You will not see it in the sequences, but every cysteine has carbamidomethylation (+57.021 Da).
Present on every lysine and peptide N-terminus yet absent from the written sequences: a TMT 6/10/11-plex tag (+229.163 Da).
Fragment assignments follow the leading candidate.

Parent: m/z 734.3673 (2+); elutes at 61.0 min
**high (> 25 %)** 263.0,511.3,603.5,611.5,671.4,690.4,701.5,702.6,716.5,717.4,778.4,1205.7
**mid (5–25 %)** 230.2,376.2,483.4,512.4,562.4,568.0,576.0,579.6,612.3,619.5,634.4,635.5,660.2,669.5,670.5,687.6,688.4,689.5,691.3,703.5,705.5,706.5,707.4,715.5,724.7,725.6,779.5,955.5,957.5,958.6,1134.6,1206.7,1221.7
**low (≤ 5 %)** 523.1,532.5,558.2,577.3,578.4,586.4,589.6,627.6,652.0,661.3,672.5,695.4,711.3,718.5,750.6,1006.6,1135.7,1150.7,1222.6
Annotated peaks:
- 263.0: y(2) +PM(ox)
- 690.4: y(7)
- 957.5: y(10) +PGL
- 511.3: b(3) +SGH
- 778.4: b(6) +PGL
- 1006.6: b(8) +PM
- 1134.6: b(10) +GA
- 568.0: b(10) 2+
- 1205.7: b(11) +A
- 603.5: b(11) 2+
- 483.4: a(3)
- 750.6: a(6)
- 725.6: prec-H2O 2+
- 512.4: b(3) iso1
- 691.3: y(7) iso1
- 779.5: b(6) iso1
- 958.6: y(10) iso1
- 1135.7: b(10) iso1
- 1206.7: b(11) iso1
Candidate: SGHPGLPMGAAPM(ox)
Confidence: 75%
Lower-ranked matches: SGHPGLPMGAAP(ox)M (25%)
Source protein: Transketolase (Synpcc7942_0538, Q31QU9) | Residues: 29-41 | Measured neutral mass: 1466.720 Da

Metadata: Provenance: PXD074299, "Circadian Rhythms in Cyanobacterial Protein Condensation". Sample organism: Synechococcus elongatus PCC 7942 = FACHB-805. Sample conditions: strain: PCC 7942; time: dusk; extract: insoluble pellet fraction. The digest was prepared with trypsin. Mass spectrometer: Orbitrap Fusion Lumos. Fragmentation method: CID. Fragment tolerance: 0.5 m/z.